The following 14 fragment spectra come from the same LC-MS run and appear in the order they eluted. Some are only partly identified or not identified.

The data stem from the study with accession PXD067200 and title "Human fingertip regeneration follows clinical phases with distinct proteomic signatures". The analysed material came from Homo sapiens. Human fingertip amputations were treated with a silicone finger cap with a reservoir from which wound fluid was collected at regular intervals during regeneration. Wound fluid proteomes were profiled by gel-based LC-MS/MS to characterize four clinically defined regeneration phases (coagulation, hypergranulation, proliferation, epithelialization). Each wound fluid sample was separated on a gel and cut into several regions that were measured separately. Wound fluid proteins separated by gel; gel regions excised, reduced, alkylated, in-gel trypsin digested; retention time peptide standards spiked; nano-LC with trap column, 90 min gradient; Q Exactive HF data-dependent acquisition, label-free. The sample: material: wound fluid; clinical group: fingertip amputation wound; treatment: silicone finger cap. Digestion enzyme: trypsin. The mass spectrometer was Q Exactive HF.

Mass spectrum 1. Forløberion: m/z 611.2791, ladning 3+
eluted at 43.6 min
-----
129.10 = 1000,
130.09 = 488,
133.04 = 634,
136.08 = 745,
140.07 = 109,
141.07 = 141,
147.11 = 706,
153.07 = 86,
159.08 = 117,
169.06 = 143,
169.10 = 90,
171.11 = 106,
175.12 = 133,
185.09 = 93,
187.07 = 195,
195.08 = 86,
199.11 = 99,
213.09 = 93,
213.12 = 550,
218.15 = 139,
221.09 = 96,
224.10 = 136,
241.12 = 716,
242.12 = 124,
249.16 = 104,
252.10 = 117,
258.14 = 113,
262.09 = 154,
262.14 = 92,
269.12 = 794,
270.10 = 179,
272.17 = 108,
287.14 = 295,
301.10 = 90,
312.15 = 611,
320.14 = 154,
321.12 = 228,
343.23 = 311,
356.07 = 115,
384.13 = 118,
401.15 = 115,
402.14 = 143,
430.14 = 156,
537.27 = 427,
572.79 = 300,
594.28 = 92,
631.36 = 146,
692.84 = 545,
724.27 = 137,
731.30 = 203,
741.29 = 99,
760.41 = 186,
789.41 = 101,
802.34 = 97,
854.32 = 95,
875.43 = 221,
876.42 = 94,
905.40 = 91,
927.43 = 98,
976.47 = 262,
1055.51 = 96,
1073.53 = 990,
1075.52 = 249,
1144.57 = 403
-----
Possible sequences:
  EGTC(cam)PE(me)APTDEC(cam)KPVK: probable, 90%
Error: +1.5 ppm; Cleavages seen: 10 of 15; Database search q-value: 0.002; Source protein: Serotransferrin (TF, P02787); Organism: Homo sapiens; Order not shown by the fragments: E1-G2, T3-C4, P5-E6, C12-K13, P14-V15
Fragment assignments: 129.10 = y(1)-H2O; 1073.53 = y(9); 147.11 = y(1); 133.04 = Imm-C(cam); 312.15 = int(PE(me)A); 692.84 = y(12) 2+; 130.09 = y(1)-NH3; 537.27 = y(9) 2+; 1144.57 = y(10); 343.23 = y(3); 572.79 = y(10) 2+; 976.47 = y(8); 875.43 = y(7); 731.30 = int(PTDEC(cam)K); 187.07 = b(2); 760.41 = y(6); 270.10 = b(3)-H2O; 430.14 = b(4)-H2O; 631.36 = y(5); 169.06 = b(2)-H2O; 159.08 = a(2); 401.15 = int(C(cam)PE(me)); 741.29 = b(7)-H2O; 1055.51 = y(9)-H2O

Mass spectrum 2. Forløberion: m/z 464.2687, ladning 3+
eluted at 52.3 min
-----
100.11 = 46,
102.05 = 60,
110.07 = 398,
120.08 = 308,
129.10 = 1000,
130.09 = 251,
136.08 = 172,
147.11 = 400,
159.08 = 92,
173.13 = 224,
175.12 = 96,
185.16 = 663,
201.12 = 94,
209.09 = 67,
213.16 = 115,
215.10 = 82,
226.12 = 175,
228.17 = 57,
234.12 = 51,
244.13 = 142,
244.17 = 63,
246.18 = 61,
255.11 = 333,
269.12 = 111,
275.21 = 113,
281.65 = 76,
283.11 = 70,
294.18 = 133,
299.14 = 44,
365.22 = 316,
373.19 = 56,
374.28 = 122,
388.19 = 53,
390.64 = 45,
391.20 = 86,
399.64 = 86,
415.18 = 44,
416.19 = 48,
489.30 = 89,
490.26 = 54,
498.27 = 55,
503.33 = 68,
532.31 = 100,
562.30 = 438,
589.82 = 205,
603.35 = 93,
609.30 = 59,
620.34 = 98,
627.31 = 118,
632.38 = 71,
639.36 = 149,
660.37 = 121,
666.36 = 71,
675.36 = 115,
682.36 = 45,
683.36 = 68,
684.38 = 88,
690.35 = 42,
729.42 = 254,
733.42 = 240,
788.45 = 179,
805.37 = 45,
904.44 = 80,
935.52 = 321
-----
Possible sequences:
  LVDKFLE(cam)DVKK: likely, 70%
Fragment assignments: 129.10 = y(1)-H2O; 185.16 = a(2); 147.11 = y(1); 935.52 = y(7); 120.08 = Imm-F; 130.09 = y(1)-NH3; 589.82 = y(9) 2+; 788.45 = y(6); 639.36 = y(10) 2+; 374.28 = y(3); 675.36 = y(5); 213.16 = b(2); 275.21 = y(2); 532.31 = y(8) 2+; 603.35 = b(5); 489.30 = y(4); 391.20 = int(DKF); 415.18 = int(LE(cam)D)

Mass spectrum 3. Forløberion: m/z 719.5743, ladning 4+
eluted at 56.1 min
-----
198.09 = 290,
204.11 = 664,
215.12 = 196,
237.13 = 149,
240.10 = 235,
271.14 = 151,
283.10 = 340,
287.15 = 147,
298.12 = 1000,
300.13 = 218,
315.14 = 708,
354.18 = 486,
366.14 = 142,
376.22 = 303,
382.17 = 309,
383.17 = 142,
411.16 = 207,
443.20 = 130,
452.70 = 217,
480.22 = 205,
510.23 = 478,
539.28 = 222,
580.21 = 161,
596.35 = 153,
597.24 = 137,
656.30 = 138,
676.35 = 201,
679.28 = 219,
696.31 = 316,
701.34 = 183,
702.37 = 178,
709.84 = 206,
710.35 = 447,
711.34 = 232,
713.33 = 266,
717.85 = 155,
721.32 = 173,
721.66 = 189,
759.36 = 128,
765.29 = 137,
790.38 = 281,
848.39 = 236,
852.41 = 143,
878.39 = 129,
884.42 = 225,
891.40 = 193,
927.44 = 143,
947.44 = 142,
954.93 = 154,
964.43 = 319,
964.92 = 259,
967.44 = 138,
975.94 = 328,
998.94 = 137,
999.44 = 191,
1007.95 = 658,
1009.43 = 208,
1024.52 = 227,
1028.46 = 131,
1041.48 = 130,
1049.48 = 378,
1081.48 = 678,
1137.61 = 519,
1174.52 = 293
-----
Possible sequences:
  WQEGNVFSC(cam)SVM(ox)H(cam)EALHNHYTQK: possible, 45%
  WQEGNVFSC(cam)SVM(ox)HE(cam)ALHNHYTQK: unlikely, 15%
  WQEGNVFSC(cam)SVM(ox)HEALH(cam)NHYTQK: unlikely, 10%
Localization is not certain.
Fragment assignments for the first candidate: 298.12 = b(2)-NH3; 315.14 = b(2); 1081.48 = y(17) 2+; 1007.95 = y(16) 2+; 1049.48 = y(17)-CH4SO 2+; 975.94 = y(16)-CH4SO 2+; 964.43 = y(15) 2+; 696.31 = b(6)-H2O; 376.22 = y(3); 790.38 = y(6); 884.42 = y(14) 2+; 539.28 = y(4); 676.35 = y(5); 999.44 = y(16)-NH3 2+; 721.32 = y(17) 3+; 717.85 = y(11) 2+; 271.14 = int(GNV); 287.15 = a(2); 927.44 = y(7); 597.24 = b(5)-H2O; 998.94 = y(16)-H2O 2+

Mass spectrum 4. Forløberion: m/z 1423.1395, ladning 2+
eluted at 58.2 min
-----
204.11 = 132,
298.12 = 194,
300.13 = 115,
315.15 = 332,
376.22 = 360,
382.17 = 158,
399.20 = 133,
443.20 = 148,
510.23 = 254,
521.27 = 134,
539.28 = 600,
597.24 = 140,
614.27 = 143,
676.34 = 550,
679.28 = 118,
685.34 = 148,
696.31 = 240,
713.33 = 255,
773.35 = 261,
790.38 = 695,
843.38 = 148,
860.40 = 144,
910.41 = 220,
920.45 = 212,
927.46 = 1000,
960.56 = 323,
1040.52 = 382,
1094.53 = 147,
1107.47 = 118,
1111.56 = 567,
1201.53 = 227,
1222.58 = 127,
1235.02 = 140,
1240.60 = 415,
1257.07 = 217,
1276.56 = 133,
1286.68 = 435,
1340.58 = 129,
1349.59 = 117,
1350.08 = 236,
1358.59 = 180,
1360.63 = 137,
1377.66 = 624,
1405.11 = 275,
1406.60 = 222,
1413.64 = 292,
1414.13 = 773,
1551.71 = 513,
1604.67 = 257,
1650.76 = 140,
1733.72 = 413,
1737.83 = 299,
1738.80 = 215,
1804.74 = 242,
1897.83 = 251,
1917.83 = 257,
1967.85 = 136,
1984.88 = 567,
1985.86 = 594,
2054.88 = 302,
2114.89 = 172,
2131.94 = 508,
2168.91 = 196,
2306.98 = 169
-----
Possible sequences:
  WQQGNVFSC(cam)S(fo)VM(ox)HEALHNHYTQK: probable, 85%
Error: +5.2 ppm; Cleavages seen: 16 of 22; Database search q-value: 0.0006; Order not shown by the fragments: W1-Q2, G4-N5, S8-C9, S10-M12, T21-Q22
Fragment assignments: 927.46 = y(7); 1414.13 = precursor-H2O 2+; 790.38 = y(6); 1377.66 = y(11); 539.28 = y(4); 1985.86 = y(16); 1111.56 = y(9); 676.34 = y(5); 1240.60 = y(10); 1040.52 = y(8); 376.22 = y(3); 315.15 = b(2); 773.35 = y(6)-NH3; 713.33 = b(6); 696.31 = b(6)-NH3; 1350.08 = b(22) 2+; 910.41 = y(7)-NH3; 1257.07 = y(21)-H2O 2+; 1738.80 = y(14); 298.12 = b(2)-NH3; 2114.89 = y(17)-H2O; 2306.98 = b(19); 843.38 = b(7)-NH3; 443.20 = b(3); 685.34 = a(6); 1094.53 = y(9)-NH3; 860.40 = b(7); 614.27 = b(5); 597.24 = b(5)-NH3; 1360.63 = y(11)-NH3; 1967.85 = y(16)-H2O; 521.27 = y(4)-H2O; 399.20 = int(QGNV); 1222.58 = y(10)-H2O; 1107.47 = b(9); 300.13 = int(QGN)

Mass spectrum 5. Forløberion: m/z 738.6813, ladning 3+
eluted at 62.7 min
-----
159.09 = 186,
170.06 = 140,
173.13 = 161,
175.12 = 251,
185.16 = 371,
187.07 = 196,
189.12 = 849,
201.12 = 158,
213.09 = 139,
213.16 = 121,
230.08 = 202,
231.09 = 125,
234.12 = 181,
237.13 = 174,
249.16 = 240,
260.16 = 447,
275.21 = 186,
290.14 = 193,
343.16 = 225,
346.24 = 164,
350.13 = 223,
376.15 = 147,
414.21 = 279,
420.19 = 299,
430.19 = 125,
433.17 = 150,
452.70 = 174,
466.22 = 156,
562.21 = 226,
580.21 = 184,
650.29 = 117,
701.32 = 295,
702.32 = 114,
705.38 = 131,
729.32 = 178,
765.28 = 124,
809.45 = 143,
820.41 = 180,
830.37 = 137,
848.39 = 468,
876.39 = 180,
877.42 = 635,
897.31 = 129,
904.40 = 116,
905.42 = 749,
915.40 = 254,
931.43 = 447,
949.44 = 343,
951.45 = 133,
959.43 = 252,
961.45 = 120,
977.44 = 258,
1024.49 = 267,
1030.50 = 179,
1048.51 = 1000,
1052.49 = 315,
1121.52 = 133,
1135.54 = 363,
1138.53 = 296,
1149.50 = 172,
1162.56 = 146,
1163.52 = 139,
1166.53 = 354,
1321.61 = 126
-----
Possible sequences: no peptide assigned

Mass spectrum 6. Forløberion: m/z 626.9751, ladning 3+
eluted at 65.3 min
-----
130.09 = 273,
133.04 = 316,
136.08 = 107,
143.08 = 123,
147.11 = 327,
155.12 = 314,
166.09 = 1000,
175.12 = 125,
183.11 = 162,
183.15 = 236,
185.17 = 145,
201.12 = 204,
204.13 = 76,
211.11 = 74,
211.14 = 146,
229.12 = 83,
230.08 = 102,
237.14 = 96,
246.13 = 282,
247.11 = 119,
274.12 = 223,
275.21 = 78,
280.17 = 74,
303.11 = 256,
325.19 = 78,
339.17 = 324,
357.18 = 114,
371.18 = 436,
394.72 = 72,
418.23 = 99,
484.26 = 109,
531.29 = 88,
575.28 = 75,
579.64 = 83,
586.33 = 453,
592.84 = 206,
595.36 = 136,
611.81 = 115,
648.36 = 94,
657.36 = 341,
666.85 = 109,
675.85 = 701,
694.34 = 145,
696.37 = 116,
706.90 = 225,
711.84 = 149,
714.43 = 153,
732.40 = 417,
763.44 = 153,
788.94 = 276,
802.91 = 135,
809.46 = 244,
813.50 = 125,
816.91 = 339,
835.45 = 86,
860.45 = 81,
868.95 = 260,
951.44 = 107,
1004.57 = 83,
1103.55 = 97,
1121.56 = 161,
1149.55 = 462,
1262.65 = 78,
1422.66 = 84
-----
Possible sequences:
  VM(ox)PIC(cam)LPS(fo)KDYAEVGR: possible, 40%
Fragment assignments: 1149.55 = y(10); 816.91 = y(14) 2+; 339.17 = y(6)-NH3 2+; 133.04 = Imm-C(cam); 183.11 = b(2)-CH4SO; 1121.56 = b(10)-CH4SO; 711.84 = y(12) 2+; 694.34 = y(6); 175.12 = y(1); 247.11 = b(2); 136.08 = Imm-Y; 531.29 = y(5); 1422.66 = y(12); 1262.65 = y(11); 575.28 = y(10) 2+; 280.17 = b(3)-CH4SO

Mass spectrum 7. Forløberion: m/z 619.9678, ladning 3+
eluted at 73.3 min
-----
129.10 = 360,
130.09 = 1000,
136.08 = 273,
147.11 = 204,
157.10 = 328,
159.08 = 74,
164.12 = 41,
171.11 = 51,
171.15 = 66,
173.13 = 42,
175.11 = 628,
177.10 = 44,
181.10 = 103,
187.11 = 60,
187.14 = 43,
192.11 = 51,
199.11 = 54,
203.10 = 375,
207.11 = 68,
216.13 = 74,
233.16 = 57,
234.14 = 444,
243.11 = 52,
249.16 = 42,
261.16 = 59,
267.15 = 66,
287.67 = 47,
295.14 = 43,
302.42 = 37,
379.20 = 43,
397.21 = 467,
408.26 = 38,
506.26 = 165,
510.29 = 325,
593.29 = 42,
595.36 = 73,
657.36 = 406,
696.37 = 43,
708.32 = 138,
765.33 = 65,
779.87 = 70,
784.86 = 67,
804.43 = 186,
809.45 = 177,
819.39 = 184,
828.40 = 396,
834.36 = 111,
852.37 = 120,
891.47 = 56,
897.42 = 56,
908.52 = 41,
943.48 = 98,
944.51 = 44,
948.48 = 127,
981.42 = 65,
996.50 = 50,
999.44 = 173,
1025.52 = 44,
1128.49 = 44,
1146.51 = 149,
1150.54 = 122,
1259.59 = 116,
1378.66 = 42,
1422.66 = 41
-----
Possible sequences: no confident match

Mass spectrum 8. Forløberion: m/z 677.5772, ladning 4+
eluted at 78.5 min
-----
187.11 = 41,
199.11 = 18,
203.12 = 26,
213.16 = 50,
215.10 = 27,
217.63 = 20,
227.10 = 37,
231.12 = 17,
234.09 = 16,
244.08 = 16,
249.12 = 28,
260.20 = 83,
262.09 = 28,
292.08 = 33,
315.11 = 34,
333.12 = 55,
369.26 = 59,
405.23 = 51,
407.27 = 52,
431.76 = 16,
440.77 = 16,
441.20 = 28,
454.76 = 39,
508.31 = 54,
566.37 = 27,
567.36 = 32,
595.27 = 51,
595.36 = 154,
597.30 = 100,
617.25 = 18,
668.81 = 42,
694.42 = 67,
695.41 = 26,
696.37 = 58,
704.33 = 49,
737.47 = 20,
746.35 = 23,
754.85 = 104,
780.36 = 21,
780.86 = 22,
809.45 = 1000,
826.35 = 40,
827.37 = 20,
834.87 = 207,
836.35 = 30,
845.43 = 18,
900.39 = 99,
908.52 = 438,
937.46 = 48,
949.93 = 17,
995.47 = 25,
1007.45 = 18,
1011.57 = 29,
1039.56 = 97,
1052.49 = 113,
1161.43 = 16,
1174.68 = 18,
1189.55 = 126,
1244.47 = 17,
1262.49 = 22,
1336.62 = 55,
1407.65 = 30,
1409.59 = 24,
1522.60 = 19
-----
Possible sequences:
  LVRPEVDVMC(cam)TAFHDNEE(cam)TFLK: unlikely, 35%
  LVRPEVDVMC(cam)TAFHDNE(cam)ETFLK: unlikely, 35%
Localization is not certain.
Fragment assignments for the first candidate: 809.45 = b(7); 908.52 = b(8); 834.87 = y(13) 2+; 595.36 = b(5); 1189.55 = y(9); 1052.49 = y(8); 754.85 = y(12) 2+; 900.39 = y(14) 2+; 1039.56 = b(9); 260.20 = y(2); 694.42 = b(6); 369.26 = b(3); 333.12 = int(C(cam)TA); 1336.62 = y(10); 508.31 = y(4); 407.27 = y(3); 595.27 = y(9) 2+; 405.23 = b(7) 2+; 213.16 = b(2); 704.33 = y(11) 2+; 937.46 = y(7); 668.81 = y(10) 2+; 187.11 = int(VD-CO); 826.35 = y(13)-NH3 2+; 454.76 = b(8) 2+; 227.10 = int(PE); 315.11 = int(C(cam)TA-H2O); 292.08 = int(MC(cam)); 567.36 = a(5); 1407.65 = y(11); 1011.57 = a(9); 262.09 = int(C(cam)T); 249.12 = int(TF); 441.20 = int(PEVD); 215.10 = int(VD); 203.12 = int(VM-CO); 199.11 = int(PE-CO); 231.12 = int(VM); 949.93 = y(15) 2+; 234.09 = int(C(cam)T-CO); 244.08 = int(C(cam)T-H2O)

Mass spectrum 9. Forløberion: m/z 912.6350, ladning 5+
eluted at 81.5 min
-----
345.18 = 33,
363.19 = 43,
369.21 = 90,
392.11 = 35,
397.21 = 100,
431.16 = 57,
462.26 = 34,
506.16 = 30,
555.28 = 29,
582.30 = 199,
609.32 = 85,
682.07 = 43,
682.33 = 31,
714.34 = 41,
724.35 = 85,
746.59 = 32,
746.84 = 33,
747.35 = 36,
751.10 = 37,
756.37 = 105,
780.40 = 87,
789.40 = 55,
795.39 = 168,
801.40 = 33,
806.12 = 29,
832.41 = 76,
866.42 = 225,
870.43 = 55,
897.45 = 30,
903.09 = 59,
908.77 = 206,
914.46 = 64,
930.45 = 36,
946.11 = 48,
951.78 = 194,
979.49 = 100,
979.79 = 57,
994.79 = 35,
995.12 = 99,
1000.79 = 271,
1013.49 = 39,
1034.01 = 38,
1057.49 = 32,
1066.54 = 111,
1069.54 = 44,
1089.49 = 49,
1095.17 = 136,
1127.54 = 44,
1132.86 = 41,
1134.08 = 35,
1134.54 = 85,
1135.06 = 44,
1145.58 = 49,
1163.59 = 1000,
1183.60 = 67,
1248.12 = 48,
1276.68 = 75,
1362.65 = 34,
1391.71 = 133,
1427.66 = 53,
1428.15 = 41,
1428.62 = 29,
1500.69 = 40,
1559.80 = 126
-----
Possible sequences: no confident match

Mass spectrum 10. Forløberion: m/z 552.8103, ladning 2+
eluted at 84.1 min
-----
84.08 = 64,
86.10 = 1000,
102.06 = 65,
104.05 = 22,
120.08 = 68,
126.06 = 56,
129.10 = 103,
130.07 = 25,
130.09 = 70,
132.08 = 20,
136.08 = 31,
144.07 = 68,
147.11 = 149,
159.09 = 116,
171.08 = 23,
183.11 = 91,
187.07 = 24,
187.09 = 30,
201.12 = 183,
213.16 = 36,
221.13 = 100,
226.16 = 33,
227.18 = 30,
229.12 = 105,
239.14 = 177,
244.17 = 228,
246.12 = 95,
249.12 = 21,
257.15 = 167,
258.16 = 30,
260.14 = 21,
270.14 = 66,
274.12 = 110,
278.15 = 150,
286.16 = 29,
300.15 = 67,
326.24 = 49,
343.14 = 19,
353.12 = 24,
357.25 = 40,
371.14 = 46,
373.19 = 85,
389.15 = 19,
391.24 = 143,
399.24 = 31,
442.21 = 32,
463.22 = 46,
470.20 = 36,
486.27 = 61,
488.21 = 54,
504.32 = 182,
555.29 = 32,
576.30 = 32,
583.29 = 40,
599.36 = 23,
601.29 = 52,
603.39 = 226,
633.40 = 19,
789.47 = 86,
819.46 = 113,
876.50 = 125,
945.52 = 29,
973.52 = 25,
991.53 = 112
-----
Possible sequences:
  LS(fo)SWVLLMK: likely, 80%
  LSS(fo)WVLLMK: unlikely, 5%
Localization is not certain.
Source protein: Alpha-1-antitrypsin (SERPINA1, P01009); Organism: Homo sapiens
Fragment assignments for the first candidate: 86.10 = Imm-L/I; 603.39 = y(5); 201.12 = a(2); 504.32 = y(4); 278.15 = y(2); 147.11 = y(1); 391.24 = y(3); 876.50 = y(7); 159.09 = Imm-W; 991.53 = y(8); 274.12 = int(SW); 229.12 = b(2); 129.10 = y(1)-H2O; 246.12 = int(SW-CO); 789.47 = y(6); 373.19 = int(SWV); 130.09 = y(1)-NH3; 84.08 = Imm-K-NH3; 486.27 = int(SWVL); 488.21 = int(S(fo)SWV); 601.29 = b(5); 326.24 = int(VLL); 371.14 = int(S(fo)SW-H2O); 583.29 = b(5)-H2O; 213.16 = int(VL); 399.24 = int(WVL); 227.18 = int(LL); 286.16 = int(WV); 973.52 = y(8)-H2O; 104.05 = Imm-M; 260.14 = y(2)-H2O; 389.15 = int(S(fo)SW)

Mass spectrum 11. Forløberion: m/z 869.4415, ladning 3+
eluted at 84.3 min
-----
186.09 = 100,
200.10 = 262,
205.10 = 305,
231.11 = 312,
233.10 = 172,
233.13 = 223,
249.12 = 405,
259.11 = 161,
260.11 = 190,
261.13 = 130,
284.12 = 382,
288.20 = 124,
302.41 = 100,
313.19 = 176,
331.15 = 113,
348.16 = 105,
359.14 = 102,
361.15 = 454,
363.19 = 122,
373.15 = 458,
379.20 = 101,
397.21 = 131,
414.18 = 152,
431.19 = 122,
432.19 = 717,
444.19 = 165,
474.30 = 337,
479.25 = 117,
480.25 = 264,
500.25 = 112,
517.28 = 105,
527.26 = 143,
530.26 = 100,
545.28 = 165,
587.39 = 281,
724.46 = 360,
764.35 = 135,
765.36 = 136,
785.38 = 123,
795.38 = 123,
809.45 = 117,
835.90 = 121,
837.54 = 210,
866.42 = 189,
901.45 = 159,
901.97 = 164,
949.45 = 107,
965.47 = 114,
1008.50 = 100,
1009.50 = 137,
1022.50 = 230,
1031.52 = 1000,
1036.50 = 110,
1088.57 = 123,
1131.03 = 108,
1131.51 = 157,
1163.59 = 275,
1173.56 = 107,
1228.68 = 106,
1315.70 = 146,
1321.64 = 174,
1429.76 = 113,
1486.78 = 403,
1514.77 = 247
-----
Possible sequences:
  TMQALPYS(fo)TVGNSNNYLHLSVLR: possible, 50%
  TMQALPYST(fo)VGNSNNYLHLSVLR: unlikely, 35%
Localization is not certain.
Source protein: Complement C3 (C3, P01024); Organism: Homo sapiens
Fragment assignments for the first candidate: 1031.52 = y(18) 2+; 432.19 = b(4); 373.15 = int(GNSN); 361.15 = b(3); 1486.78 = y(13); 724.46 = y(6); 474.30 = y(4); 205.10 = a(2); 587.39 = y(5); 200.10 = int(QA); 1022.50 = y(18)-H2O 2+; 233.13 = int(PY-CO); 837.54 = y(7); 260.11 = int(MQ); 313.19 = int(QAL); 233.10 = b(2); 545.28 = b(5); 901.45 = y(16) 2+; 414.18 = b(4)-H2O; 1315.70 = y(11); 527.26 = b(5)-H2O; 261.13 = int(PY); 288.20 = y(2); 331.15 = int(MQA); 1429.76 = y(12); 1228.68 = y(10); 517.28 = a(5)

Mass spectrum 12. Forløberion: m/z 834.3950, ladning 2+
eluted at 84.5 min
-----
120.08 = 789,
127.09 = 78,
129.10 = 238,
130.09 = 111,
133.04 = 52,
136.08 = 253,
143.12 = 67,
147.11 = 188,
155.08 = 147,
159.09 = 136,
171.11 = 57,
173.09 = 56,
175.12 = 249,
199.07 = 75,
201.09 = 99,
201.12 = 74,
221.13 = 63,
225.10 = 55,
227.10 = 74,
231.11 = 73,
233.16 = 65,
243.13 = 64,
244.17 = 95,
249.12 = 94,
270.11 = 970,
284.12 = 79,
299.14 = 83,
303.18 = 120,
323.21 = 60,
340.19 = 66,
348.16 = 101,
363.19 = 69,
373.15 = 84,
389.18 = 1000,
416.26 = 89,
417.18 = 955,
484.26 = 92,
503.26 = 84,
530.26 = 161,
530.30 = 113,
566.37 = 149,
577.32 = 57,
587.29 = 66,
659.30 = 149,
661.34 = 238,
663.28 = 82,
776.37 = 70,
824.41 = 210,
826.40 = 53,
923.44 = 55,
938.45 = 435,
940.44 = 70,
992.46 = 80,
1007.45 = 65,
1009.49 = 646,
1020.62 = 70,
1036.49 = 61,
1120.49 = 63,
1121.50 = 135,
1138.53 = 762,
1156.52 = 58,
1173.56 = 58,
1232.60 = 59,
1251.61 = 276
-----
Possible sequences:
  (+26)-AGDFLEANYMNLQR: probable, 90%
Error: -1.1 ppm; Cleavages seen: 12 of 13; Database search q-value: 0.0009; Source protein: Complement C3 (C3, P01024); Organism: Homo sapiens; Order not shown by the fragments: A1-G2
Fragment assignments: 389.18 = a(4); 270.11 = b(3); 417.18 = b(4); 120.08 = Imm-F; 1138.53 = y(9); 1009.49 = y(8); 938.45 = y(7); 1251.61 = y(10); 136.08 = Imm-Y; 175.12 = y(1); 661.34 = y(5); 824.41 = y(6); 530.26 = b(5); 659.30 = b(6); 155.08 = b(2); 1121.50 = y(9)-NH3; 303.18 = y(2); 530.30 = y(4); 201.09 = int(EA); 416.26 = y(3); 992.46 = y(8)-NH3; 127.09 = a(2); 1007.45 = b(9); 243.13 = int(LE); 173.09 = int(EA-CO)

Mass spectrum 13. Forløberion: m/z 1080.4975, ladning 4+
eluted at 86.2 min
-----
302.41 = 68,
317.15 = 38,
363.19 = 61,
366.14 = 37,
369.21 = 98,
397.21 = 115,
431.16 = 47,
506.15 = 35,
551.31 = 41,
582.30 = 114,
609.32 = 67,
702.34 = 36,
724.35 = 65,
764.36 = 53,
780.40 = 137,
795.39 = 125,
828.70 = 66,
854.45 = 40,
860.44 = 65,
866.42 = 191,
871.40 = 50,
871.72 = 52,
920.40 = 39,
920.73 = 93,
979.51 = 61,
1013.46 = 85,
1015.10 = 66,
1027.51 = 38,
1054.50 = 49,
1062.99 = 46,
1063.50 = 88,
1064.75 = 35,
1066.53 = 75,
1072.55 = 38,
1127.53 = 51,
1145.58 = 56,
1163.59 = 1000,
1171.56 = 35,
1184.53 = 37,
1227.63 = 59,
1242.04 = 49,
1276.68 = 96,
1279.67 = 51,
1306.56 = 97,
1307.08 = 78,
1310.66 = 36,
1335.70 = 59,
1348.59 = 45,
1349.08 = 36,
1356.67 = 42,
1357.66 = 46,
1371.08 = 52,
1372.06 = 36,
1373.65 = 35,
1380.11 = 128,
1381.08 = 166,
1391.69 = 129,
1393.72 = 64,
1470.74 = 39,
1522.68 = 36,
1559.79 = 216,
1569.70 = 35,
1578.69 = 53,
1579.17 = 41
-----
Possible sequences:
  (ac)-EC(cam)C(cam)EKPLLEKSHC(cam)IAEVENDEM(ox)PADLPSLAADFVESK: unlikely, 20%
  EC(cam)C(cam)EK(ac)PLLEKSHC(cam)IAEVENDEM(ox)PADLPSLAADFVESK: unlikely, 10%
  EC(cam)C(cam)EKPLLEK(ac)SHC(cam)IAEVENDEM(ox)PADLPSLAADFVESK: unlikely, 5%
Localization is not certain.
Fragment assignments for the first candidate: 1163.59 = y(11); 1559.79 = y(15); 866.42 = y(8); 780.40 = y(15) 2+; 1391.69 = y(13); 795.39 = y(7); 397.21 = int(PADL); 582.30 = y(11) 2+; 369.21 = int(PSLA); 1276.68 = y(12); 920.73 = b(22) 3+; 1063.50 = b(17) 2+; 1307.08 = b(21) 2+; 1066.53 = y(10); 609.32 = y(5); 1015.10 = b(25) 3+; 828.70 = b(20) 3+; 724.35 = y(6); 363.19 = y(3); 979.51 = y(9); 1145.58 = y(11)-H2O; 1578.69 = b(26) 2+; 871.72 = b(21) 3+; 1054.50 = b(17)-H2O 2+; 431.16 = int(M(ox)PAD); 1372.06 = b(22)-NH3 2+; 1569.70 = b(26)-H2O 2+; 506.15 = int(NDEM(ox))

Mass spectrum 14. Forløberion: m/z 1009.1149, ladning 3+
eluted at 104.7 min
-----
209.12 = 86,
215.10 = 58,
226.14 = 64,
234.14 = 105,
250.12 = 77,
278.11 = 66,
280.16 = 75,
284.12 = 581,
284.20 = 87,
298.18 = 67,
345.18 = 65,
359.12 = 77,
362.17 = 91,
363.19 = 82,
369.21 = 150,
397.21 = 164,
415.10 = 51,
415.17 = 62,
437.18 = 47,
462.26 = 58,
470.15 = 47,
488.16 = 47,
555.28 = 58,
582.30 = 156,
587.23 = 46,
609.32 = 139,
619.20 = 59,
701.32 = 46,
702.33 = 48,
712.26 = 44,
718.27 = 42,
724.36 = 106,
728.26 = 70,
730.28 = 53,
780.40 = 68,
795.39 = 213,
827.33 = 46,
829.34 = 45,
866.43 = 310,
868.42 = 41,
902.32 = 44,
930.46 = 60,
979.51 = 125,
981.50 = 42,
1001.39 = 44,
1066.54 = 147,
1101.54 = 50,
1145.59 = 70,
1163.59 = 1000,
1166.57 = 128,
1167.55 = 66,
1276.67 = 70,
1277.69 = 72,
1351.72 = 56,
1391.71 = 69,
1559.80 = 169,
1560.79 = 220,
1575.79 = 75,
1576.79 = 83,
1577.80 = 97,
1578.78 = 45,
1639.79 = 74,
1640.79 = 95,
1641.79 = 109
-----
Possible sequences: no confident match